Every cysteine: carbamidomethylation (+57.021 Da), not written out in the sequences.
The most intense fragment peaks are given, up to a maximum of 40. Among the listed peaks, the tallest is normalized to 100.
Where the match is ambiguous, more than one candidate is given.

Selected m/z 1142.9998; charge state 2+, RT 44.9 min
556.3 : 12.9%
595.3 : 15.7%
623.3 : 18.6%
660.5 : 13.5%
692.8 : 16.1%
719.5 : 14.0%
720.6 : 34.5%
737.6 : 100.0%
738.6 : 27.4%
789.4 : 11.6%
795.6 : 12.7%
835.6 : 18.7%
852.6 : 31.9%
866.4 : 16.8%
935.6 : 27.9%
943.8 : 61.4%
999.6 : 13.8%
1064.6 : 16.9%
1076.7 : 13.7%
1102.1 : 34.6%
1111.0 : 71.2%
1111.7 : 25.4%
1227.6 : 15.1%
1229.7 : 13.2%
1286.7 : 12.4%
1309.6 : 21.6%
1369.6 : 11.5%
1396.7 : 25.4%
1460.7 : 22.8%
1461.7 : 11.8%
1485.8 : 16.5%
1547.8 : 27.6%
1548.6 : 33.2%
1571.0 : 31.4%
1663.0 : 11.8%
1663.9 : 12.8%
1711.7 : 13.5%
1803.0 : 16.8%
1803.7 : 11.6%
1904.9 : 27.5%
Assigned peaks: y(7) (852.6), y(10) +TEM(ox) (1229.7), y(13) +SSG (1460.7), b(16) (1663.0), b(18) +KN (1904.9), y(7)-NH3 (835.6), y(9)-NH3 (1111.7), y(17)-H2O (1803.0), y(5) or a(6) (623.3), b(7)-H2O or y(6)-H2O (720.6), y(8) or b(10) (999.6), y(11) or b(13) (1286.7), y(14) or b(15) (1547.8), y(13) M+1 (1461.7), b(16) M+1 (1663.9)
Shortlist:
* FAVFGESSSSGTEM(ox)NN(deam)KNFSK, probability 40%
* FAVFGESSSSGTEM(ox)N(deam)NKNFSK, probability 30%
Observed mass: 2283.985 Da

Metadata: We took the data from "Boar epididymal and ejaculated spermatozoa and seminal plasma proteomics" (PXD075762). Material from Sus scrofa domesticus was analysed. The study characterises the proteomes of boar epididymal spermatozoa, ejaculated spermatozoa and seminal plasma to identify seminal plasma proteins bound to ejaculated sperm. Pooled samples from several boars were separated by SDS-PAGE into 20 gel bands each, and each band was analysed by nanoLC-MS/MS, in technical triplicate for the sperm samples. The sample: strain: Pietrain; material: ejaculated spermatozoa; health: mature fertile; fraction: gel band 16; extract: SDS extraction, SDS-PAGE in-gel tryptic digest. Protease for the digest: trypsin. Which instrument and fragmentation? LTQ Orbitrap Velos and CID. The fragment scans are low resolution (about ±0.5 m/z).